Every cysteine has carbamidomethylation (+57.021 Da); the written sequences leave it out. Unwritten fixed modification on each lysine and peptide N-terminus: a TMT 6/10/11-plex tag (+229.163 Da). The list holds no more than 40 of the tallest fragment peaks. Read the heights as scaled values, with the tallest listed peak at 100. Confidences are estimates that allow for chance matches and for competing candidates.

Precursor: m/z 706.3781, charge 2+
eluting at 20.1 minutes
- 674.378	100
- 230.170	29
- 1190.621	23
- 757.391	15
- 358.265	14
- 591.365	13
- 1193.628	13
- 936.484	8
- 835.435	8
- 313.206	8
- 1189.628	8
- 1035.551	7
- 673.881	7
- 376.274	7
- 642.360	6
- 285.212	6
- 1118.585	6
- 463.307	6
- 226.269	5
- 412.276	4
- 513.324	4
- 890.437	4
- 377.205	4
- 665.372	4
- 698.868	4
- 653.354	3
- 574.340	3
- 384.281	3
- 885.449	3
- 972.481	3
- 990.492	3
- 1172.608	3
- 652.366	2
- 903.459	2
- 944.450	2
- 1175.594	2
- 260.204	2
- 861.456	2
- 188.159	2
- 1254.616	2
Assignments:
376.274 → y1 +K
463.307 → y2 +S
591.365 → y3 +Q
835.435 → y5 +ED
936.484 → y6 +T
1035.551 → y7 +V
377.205 → b1 +M(+15.99)
358.265 → y1-H2O
574.340 → y3-NH3
412.276 → b2-CH4SO
513.324 → b3-CH4SO
757.391 → b5-CH4SO
885.449 → b6-CH4SO
972.481 → b7-CH4SO
674.378 → p-CH4SO(2+)
230.170 → intact tag
Shortlist:
* M(+15.99)VTEDQSK, probability 99%
PTMs: oxidation on M1 | Intensity explained: 65% | Cleavages seen: 6 of 7 | Protein match: Large ribosomal subunit protein mL39 (MRPL39, Q9NYK5) | Residues: 323-330 | Neutral mass: 1410.742 Da | Residues the ladder does not order: E4-D5

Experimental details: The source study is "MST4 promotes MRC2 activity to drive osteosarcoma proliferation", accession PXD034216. The sample under study is from Homo sapiens. The sample: strain: SaOS-2; material: osteosarcoma cells; tmt mix: MST4 overexpression and empty vector control, three replicates each. The digestion used trypsin. The instrument was Orbitrap Fusion, and the fragmentation method was HCD.